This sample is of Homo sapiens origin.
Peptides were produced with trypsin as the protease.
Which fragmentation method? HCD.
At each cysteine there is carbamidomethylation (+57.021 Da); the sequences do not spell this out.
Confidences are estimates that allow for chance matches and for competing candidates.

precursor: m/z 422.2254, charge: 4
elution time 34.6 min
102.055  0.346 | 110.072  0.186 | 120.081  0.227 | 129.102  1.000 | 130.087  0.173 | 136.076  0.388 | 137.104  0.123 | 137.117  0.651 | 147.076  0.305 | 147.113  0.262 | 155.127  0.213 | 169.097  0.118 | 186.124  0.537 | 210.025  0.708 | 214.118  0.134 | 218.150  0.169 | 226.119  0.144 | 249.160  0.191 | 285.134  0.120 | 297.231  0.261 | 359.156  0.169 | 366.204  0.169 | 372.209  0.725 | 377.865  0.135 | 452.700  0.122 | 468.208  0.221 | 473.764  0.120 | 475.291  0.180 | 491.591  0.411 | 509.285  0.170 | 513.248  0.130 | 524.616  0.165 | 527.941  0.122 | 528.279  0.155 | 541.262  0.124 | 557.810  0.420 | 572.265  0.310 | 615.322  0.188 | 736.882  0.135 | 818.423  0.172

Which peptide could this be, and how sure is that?
NVDKDPAKEDVEKAK - 99%

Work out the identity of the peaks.
102.06 imm. E, 129.10 y1-H2O, 130.09 y1-NH3, 147.11 y1, 169.10 internal-PA, 186.12 a2, 214.12 b2, 218.15 y2, 359.16 internal-DKD, 372.21 y10 3+, 473.76 y8 2+, 475.29 y4, 491.59 y13 3+, 509.29 y9 2+, 524.62 y14 3+, 541.26 internal-PAKED, 557.81 y10 2+, 572.27 b5, 615.32 y11 2+, 736.88 y13 2+, 818.42 y7

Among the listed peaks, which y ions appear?
y1, y2, y4, y7, y8, y9, y10, y11, y13 and y14.

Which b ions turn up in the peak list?
b2 and b5.

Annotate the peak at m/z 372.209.
mz=372.209; ion=y10 3+; description=the last 10 residues (PAKEDVEKAK), charge 3+